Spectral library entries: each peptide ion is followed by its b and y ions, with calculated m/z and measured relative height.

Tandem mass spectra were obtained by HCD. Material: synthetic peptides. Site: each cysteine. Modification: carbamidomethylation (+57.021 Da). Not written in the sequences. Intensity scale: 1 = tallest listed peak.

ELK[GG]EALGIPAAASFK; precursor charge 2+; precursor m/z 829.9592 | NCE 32
147.1128 <0.040> (y(1))
294.1812 <0.050> (y(2))
381.2133 <0.120> (y(3))
452.2504 <0.100> (y(4))
485.2718 <0.240> (b(3))
523.2875 <0.100> (y(5))
594.3246 <0.030> (y(6))
614.3144 <0.030> (b(4))
685.3515 <0.030> (b(5))
691.3774 <1.000> (y(7))
708.8959 <0.050> (y(13)++)
798.4356 <0.030> (b(6))
804.4614 <0.090> (y(8))
855.4570 <0.020> (b(7))
861.4828 <0.480> (y(9))
968.5411 <0.030> (b(8))
974.5670 <0.270> (y(10))
1045.6040 <0.300> (y(11))
1174.6466 <0.230> (y(12))
1416.7845 <0.020> (y(13))

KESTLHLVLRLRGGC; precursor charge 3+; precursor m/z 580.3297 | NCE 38
173.0921 <0.021> (b(3)++)
179.0485 <0.680> (y(1))
225.0999 <0.021> (y(4)++)
236.0699 <0.031> (y(2))
258.1448 <0.072> (b(2))
293.0914 <0.021> (y(3))
348.6874 <0.021> (b(6)++)
449.1925 <0.021> (y(4))
465.7687 <0.031> (y(8)++)
522.3108 <0.052> (y(9)++)
559.3086 <0.031> (b(5))
562.2766 <0.041> (y(5))
590.8402 <0.196> (y(10)++)
647.3823 <0.134> (y(11)++)
697.9061 <0.165> (y(12)++)
718.3777 <0.031> (y(6))
741.4221 <1.000> (y(13)++)
805.9434 <0.897> (y(14)++)
930.5302 <0.031> (y(8))
1043.6143 <0.021> (y(9))

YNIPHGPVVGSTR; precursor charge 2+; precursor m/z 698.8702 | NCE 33
175.1190 <0.050> (y(1))
278.1135 <1.000> (b(2))
363.1987 <0.020> (y(3))
391.1976 <0.070> (b(3))
420.2201 <0.070> (y(4))
455.2487 <0.400> (y(9)++)
488.2504 <0.030> (b(4))
503.7751 <0.630> (y(10)++)
519.2885 <0.040> (y(5))
560.3171 <0.080> (y(11)++)
617.3386 <0.020> (y(12)++)
625.3093 <0.030> (b(5))
682.3307 <0.030> (b(6))
715.4097 <0.240> (y(7))
772.4312 <0.600> (y(8))
909.4901 <0.170> (y(9))
977.5203 <0.010> (b(9))
1006.5428 <0.760> (y(10))
1119.6270 <0.020> (y(11))

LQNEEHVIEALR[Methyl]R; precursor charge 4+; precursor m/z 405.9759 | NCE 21
175.1190 <0.010> (y(1))
242.1499 <0.130> (b(2))
265.1821 <0.040> (y(4)++)
336.5418 <0.040> (y(8)+++)
376.1721 <0.020> (b(6)++)
379.5560 <0.050> (y(9)+++)
386.2454 <0.070> (y(6)++)
422.5702 <0.030> (y(10)+++)
435.7796 <0.100> (y(7)++)
460.5845 <1.000> (y(11)+++)
485.2354 <0.010> (b(4))
503.2707 <0.300> (y(12)+++)
504.3091 <0.090> (y(8)++)
568.8304 <0.110> (y(9)++)
633.3517 <0.060> (y(10)++)
690.3731 <0.030> (y(11)++)